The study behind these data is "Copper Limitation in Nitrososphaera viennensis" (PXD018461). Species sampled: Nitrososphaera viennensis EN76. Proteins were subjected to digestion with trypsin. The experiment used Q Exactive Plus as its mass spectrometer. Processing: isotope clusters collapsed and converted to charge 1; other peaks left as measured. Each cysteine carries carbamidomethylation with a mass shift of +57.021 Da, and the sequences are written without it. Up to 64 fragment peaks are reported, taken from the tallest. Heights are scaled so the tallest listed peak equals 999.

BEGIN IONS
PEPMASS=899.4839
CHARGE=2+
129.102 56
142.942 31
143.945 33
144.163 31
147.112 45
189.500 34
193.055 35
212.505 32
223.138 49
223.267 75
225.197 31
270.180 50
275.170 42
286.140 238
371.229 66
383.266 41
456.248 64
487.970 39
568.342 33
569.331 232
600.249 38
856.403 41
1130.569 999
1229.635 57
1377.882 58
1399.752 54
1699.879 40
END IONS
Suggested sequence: VADIGLVPTVKEGEN(deam)GAK
P(correct): 0.80
Annotated peaks: {"1130.569": "y11", "286.140": "b3", "569.331": "b6", "456.248": "b5", "1229.635": "y12", "129.102": "y1-H2O", "1399.752": "y14", "270.180": "int(GLV)", "147.112": "y1", "275.170": "y3", "383.266": "int(IGLV)"}